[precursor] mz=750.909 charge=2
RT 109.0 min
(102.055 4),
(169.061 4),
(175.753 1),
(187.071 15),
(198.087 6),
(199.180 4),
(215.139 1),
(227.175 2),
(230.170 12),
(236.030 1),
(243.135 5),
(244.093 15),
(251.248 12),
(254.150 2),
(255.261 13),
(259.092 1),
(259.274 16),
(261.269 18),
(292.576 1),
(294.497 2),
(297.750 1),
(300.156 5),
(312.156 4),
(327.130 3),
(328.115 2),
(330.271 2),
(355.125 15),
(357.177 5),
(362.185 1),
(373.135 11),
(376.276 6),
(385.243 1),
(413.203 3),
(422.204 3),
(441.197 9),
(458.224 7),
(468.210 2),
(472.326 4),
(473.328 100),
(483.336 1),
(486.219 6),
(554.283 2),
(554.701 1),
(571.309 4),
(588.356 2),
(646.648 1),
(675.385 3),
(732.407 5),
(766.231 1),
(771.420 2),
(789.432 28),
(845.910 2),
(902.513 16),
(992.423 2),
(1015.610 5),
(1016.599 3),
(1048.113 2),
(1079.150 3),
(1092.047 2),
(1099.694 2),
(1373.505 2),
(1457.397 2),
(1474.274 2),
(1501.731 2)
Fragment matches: 376.28 (y1+ +K(tmt)), 473.33 (y2+ +P), 588.36 (y3+ +D), 675.39 (y4+ +S), 732.41 (y5+ +G), 789.43 (y6+ +G), 902.51 (y7+ +L), 187.07 (b2+ +EG), 244.09 (b3+ +G), 373.14 (b4+ +E), 486.22 (b5+ +L), 771.42 (y6-H2O+), 169.06 (b2-H2O+), 355.13 (b4-H2O+), 468.21 (b5-H2O+), 102.06 (a1+), 458.22 (a5+), 199.18 (internal LL-CO), 215.14 (internal EL-CO), 227.18 (internal LL), 243.14 (internal EL), 300.16 (internal GEL), 357.18 (internal GGEL), 230.17 (cleaved tag)
Putative peptide: EGGELLLGGSDPK(tmt) - firm, 99%
Modifications: a TMT 6/10/11-plex tag on K13; Chemical formula: C62[13C]4H110N15[15N]O23; Monoisotopic mass: 1499.8034 Da; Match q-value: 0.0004; Protein match: Cathepsin D (MGAL_10B023626, A0A8B6D4C8); Location: 220-232; Organism: Mytilus galloprovincialis; Observed mass: 1499.803 Da

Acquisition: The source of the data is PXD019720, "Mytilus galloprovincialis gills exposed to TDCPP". Sample from Mytilus galloprovincialis. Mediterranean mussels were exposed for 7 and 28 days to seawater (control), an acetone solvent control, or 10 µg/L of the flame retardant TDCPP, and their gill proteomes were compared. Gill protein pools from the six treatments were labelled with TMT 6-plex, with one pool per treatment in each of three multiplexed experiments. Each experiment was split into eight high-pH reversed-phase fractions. Recorded for this sample: run type: fraction series; material: gills; mixed conditions: control, solvent control (acetone) and TDCPP 10 µg/L at 7 and 28 days; extract: high pH reversed-phase peptide fraction; fraction: fraction 1. Proteins were digested with trypsin. Mass spectrometer used: LTQ Orbitrap Elite.